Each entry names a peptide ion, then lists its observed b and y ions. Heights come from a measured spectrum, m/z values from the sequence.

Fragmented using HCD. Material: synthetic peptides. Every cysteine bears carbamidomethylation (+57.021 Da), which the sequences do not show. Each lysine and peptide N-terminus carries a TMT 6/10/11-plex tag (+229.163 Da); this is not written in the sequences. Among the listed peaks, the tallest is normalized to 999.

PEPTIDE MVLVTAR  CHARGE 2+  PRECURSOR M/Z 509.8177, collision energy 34
175.119: 999 [y1]
246.156: 80 [y2]
347.204: 60 [y3]
361.211: 410 [b1]
446.272: 100 [y4]
460.279: 450 [b2]
559.356: 250 [y5]
573.363: 869 [b3]
658.425: 430 [y6]
672.432: 779 [b4]
773.479: 480 [b5]
844.516: 170 [b6]

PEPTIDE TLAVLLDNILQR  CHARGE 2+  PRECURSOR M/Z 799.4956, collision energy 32
175.119: 330 [y1]
303.178: 60 [y2]
331.218: 430 [b1]
444.302: 400 [b2]
515.339: 529 [b3]
529.346: 40 [y4]
614.407: 519 [b4]
643.389: 999 [y5]
727.492: 400 [b5]
758.416: 150 [y6]
840.576: 180 [b6]
871.500: 230 [y7]
955.603: 599 [b7]
984.584: 360 [y8]
1069.646: 210 [b8]
1083.652: 260 [y9]
1154.689: 320 [y10]
1182.729: 120 [b9]
1267.773: 240 [y11]
1295.814: 80 [b10]
1423.872: 60 [b11]

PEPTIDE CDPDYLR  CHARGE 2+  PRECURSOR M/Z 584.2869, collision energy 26
175.119: 130 [y1]
288.203: 20 [y2]
390.201: 30 [b1]
451.266: 430 [y3]
505.228: 999 [b2]
663.346: 919 [y5]
717.307: 390 [b4]
778.373: 20 [y6]
880.371: 90 [b5]
993.455: 70 [b6]

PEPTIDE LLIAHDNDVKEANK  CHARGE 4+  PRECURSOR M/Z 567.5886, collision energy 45
343.254: 619 [b1]
376.276: 130 [y1]
389.263: 40 [b5 2+]
446.776: 90 [b6 2+]
456.338: 999 [b2]
490.319: 130 [y2]
503.798: 30 [b7 2+]
524.332: 80 [y5 2+]
561.356: 130 [y3]
569.422: 669 [b3]
573.866: 100 [y6 2+]
631.379: 30 [y7 2+]
640.460: 519 [b4]
688.401: 60 [y8 2+]
690.398: 120 [y4]
745.914: 70 [y9 2+]
789.474: 10 [b10 2+]
892.545: 30 [b6]
1121.615: 10 [b8]
1220.684: 20 [b9]

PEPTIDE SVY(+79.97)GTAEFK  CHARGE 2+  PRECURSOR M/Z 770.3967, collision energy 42
317.202: 999 [b1]
376.276: 689 [y1]
416.271: 549 [b2]
523.344: 679 [y2]
652.387: 320 [y3]
659.300: 180 [b3]
716.322: 100 [b4]
723.424: 270 [y4]
817.369: 90 [b5]
824.472: 90 [y5]
881.493: 210 [y6]
888.407: 110 [b6]
1017.449: 180 [b7]
1124.523: 70 [y7]
1164.518: 50 [b8]
1223.591: 20 [y8]

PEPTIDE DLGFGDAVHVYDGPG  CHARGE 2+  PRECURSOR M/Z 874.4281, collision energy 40
173.092: 200 [y2]
230.114: 110 [y3]
345.197: 290 [b1]
458.281: 140 [b2]
508.204: 10 [y5]
515.303: 240 [b3]
571.296: 90 [b9 2+]
662.371: 130 [b4]
719.393: 80 [b5]
834.419: 999 [b6]
905.457: 889 [b7]
1004.525: 539 [b8]
1141.584: 10 [b9]

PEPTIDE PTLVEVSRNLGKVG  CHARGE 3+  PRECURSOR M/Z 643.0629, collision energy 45
428.271: 639 [b2]
532.366: 220 [y3]
541.355: 999 [b3]
579.861: 140 [y9 2+]
589.387: 639 [y4]
640.423: 589 [b4]
702.471: 240 [y5]
750.459: 80 [y12 2+]
769.466: 779 [b5]
816.514: 240 [y6]
868.534: 280 [b6]
955.566: 110 [b7]
1287.758: 80 [y10]

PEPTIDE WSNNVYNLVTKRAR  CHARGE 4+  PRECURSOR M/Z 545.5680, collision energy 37
175.119: 100 [y1]
246.156: 20 [y2]
320.549: 10 [y6 3+]
358.243: 30 [y7 3+]
380.261: 10 [y4 2+]
396.258: 50 [y8 3+]
416.250: 130 [b1]
430.785: 80 [y5 2+]
450.612: 210 [y9 3+]
480.319: 230 [y6 2+]
483.635: 40 [y10 3+]
503.282: 140 [b2]
521.649: 40 [y11 3+]
536.861: 230 [y7 2+]
588.674: 10 [y13 3+]
593.883: 759 [y8 2+]
617.324: 400 [b3]
669.051: 40 [b13 3+]
675.414: 999 [y9 2+]
724.949: 70 [y10 2+]
731.367: 629 [b4]
781.970: 20 [y11 2+]
830.436: 150 [b5]
882.508: 30 [y13 2+]
993.499: 10 [b6]

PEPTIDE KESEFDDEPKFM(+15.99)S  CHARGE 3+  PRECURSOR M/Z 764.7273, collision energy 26
253.085: 50 [y2]
294.218: 40 [b1 2+]
358.739: 140 [b2 2+]
400.154: 60 [y3]
402.255: 30 [b3 2+]
427.736: 220 [y5 2+]
466.776: 280 [b4 2+]
540.310: 170 [b5 2+]
587.428: 40 [b1]
597.824: 859 [b6 2+]
655.337: 999 [b7 2+]
680.818: 20 [y9 2+]
719.859: 999 [b8 2+]
768.385: 40 [b9 2+]
854.464: 320 [y5]
932.545: 30 [b4]
947.014: 50 [b10 2+]
983.507: 200 [y6]
1020.548: 40 [b11 2+]
1098.534: 150 [y7]
1213.561: 40 [y8]
1309.668: 50 [b7]
1360.629: 30 [y9]
1438.710: 60 [b8]

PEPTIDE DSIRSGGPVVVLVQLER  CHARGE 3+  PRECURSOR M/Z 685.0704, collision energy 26
175.119: 899 [y1]
345.197: 200 [b1]
351.211: 210 [b4 2+]
394.727: 40 [b5 2+]
417.246: 90 [y3]
423.238: 40 [b6 2+]
432.229: 70 [b2]
451.748: 130 [b7 2+]
500.275: 100 [b8 2+]
545.313: 330 [b3]
549.809: 260 [b9 2+]
599.343: 689 [b10 2+]
633.382: 30 [y12 2+]
644.373: 430 [y5]
648.877: 989 [b11 2+]
676.898: 110 [y13 2+]
705.419: 999 [b12 2+]
754.949: 440 [y14 2+]
757.457: 619 [y6]
811.491: 50 [y15 2+]
818.983: 430 [b14 2+]
855.007: 340 [y16 2+]
856.525: 649 [y7]
875.525: 180 [b15 2+]
940.046: 270 [b16 2+]
955.594: 430 [y8]
1054.662: 100 [y9]
1098.610: 70 [b9]
1151.715: 120 [y10]
1197.679: 100 [b10]
1265.758: 60 [y12]
1296.747: 40 [b11]
1352.790: 140 [y13]

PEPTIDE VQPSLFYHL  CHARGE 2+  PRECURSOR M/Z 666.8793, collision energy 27
269.161: 879 [y2]
329.239: 70 [b1]
432.224: 210 [y3]
457.297: 170 [b2]
579.293: 70 [y4]
601.332: 999 [b8 2+]
641.382: 60 [b4]
754.466: 230 [b5]
876.461: 40 [y7]
901.534: 470 [b6]
1064.598: 889 [b7]

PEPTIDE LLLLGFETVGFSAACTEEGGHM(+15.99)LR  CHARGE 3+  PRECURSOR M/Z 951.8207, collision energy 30
175.119: 260 [y1]
288.203: 94 [y2]
343.254: 166 [b1]
343.674: 42 [y6 2+]
435.238: 146 [y3]
456.338: 208 [b2]
523.240: 125 [y9 2+]
569.422: 500 [b3]
572.297: 125 [y4]
603.255: 250 [y10 2+]
629.319: 114 [y5]
638.774: 239 [y11 2+]
674.293: 219 [y12 2+]
682.506: 739 [b4]
686.340: 520 [y6]
717.809: 312 [y13 2+]
739.528: 999 [b5]
791.343: 114 [y14 2+]
815.383: 406 [y7]
819.854: 343 [y15 2+]
869.388: 94 [y16 2+]
886.596: 843 [b6]
944.425: 385 [y8]
1015.639: 978 [b7]
1045.473: 531 [y9]
1116.687: 989 [b8]
1143.020: 52 [y21 2+]
1205.504: 791 [y10]
1215.755: 416 [b9]
1272.776: 739 [b10]
1276.541: 833 [y11]
1340.172: 62 [b23 2+]
1347.578: 427 [y12]
1419.845: 219 [b11]
1434.610: 500 [y13]
1506.877: 104 [b12]
1581.678: 125 [y14]
1638.700: 291 [y15]
1648.951: 94 [b14]